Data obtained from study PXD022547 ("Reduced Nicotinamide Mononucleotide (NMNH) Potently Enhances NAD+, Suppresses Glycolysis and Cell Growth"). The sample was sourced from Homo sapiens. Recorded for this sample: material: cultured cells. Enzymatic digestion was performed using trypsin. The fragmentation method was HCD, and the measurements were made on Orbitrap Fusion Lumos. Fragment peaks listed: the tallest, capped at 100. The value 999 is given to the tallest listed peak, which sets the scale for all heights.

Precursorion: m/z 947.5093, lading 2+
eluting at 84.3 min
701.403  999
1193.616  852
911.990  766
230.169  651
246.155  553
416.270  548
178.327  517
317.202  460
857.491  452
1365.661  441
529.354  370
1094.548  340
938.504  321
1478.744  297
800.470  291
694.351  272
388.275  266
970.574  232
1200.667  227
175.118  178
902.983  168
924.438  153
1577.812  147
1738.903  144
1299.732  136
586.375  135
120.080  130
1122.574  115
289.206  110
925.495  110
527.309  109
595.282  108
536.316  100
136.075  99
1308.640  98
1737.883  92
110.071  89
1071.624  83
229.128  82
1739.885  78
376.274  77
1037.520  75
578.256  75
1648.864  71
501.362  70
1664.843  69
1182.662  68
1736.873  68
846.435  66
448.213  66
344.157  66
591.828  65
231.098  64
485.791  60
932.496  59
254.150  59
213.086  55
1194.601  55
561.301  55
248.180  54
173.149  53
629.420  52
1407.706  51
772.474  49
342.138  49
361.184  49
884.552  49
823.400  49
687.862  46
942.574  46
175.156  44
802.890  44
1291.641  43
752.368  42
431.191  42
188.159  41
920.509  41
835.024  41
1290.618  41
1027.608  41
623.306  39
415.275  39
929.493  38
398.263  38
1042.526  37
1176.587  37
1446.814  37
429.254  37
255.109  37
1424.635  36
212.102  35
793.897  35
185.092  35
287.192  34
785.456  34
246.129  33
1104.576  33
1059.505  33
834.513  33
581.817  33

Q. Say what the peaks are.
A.
| m/z | ion |
|---|---|
| 120.080 | Imm-F |
| 213.086 | TE-H2O internal |
| 229.128 | y(2)-NH3 |
| 230.169 | intact tag |
| 231.098 | TE internal |
| 246.155 | y(2) |
| 289.206 | a(1) |
| 317.202 | b(1) |
| 344.157 | y(3)-NH3 |
| 361.184 | y(3) |
| 388.275 | a(2) |
| 398.263 | b(2)-H2O |
| 416.270 | b(2) |
| 431.191 | y(4)-NH3 |
| 448.213 | y(4) |
| 501.362 | a(3) |
| 529.354 | b(3) |
| 578.256 | y(5)-NH3 |
| 586.375 | b(4) |
| 595.282 | y(5) |
| 694.351 | y(6) |
| 701.403 | b(5) |
| 772.474 | a(6) |
| 800.470 | b(6) |
| 823.400 | y(7) |
| 857.491 | b(7) |
| 902.983 | b(15)(2+) |
| 924.438 | y(8) |
| 938.504 | precursor-H2O(2+) |
| 942.574 | a(8) |
| 970.574 | b(8) |
| 1037.520 | y(9) |
| 1071.624 | b(9) |
| 1094.548 | y(10) |
| 1176.587 | y(11)-NH3 |
| 1182.662 | b(10)-H2O |
| 1193.616 | y(11) |
| 1200.667 | b(10) |
| 1290.618 | y(12)-H2O |
| 1299.732 | b(11) |
| 1308.640 | y(12) |
| 1365.661 | y(13) |
| 1446.814 | b(12) |
| 1478.744 | y(14) |
| 1577.812 | y(15) |
| 1648.864 | b(14) |

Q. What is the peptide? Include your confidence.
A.
- [TMT6plex]-SVLGDVGITEVFSDRA [0.99]

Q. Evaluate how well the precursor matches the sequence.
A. Computed m/z 947.5096, giving -0.3 ppm error.

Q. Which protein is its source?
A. Alpha-1-antiproteinase (SERPINA1, P34955, Bos taurus), residues 323 to 338.

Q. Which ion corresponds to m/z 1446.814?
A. The peak at m/z 1446.814 is assigned to b(12), which represents the first 12 residues (SVLGDVGITEVF), charge 1+.